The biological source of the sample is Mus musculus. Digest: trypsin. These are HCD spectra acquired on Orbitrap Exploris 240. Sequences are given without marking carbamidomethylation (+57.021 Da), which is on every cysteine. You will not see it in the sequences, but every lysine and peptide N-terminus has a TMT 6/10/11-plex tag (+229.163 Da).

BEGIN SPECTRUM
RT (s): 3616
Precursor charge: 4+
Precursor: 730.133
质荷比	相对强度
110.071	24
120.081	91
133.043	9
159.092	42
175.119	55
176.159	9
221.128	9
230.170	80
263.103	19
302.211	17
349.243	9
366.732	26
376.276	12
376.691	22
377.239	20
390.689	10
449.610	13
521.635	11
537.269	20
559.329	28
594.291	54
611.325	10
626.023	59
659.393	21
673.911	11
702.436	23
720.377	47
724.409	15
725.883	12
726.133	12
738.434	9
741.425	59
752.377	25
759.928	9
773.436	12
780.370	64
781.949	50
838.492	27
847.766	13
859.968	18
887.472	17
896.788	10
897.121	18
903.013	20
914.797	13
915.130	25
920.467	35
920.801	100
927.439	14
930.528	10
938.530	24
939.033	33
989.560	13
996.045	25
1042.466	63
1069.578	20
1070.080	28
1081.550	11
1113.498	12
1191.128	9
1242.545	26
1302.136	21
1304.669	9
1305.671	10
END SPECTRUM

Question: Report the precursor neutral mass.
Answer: The calculation (m/z − 1.00728) × 4 returns 2916.503 Da.

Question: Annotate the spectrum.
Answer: 175.119 y1; 302.211 y3++; 366.732 y4++; 989.560 y7; 673.911 y8++; 449.610 y8+++; 738.434 y9++; 781.949 y10++; 521.635 y10+++; 838.492 y11++; 559.329 y11+++; 903.013 y12++; 938.530 y13++; 626.023 y13+++; 996.045 y14++; 1069.578 y15++; 1191.128 y17++; 847.766 y18+++; 377.239 b1; 537.269 b2; 594.291 b3; 780.370 b4; 927.439 b5; 1042.466 b6; 1113.498 b7; 1242.545 b8; 915.130 b18+++; 773.436 y10-NH3++; 349.243 a1; 752.377 a4; 725.883 prec-NH3++++; 263.103 internal-FD; 120.081 imm F; 133.043 imm C(cam); 159.092 imm W; 230.170 tag ion; 726.133 prec-NH3++++ M+1; 939.033 y13++ M+1; 1070.080 y15++ M+1

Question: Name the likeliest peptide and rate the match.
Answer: FCGWFDAELSEKGAEEAKR
Confidence: 0.99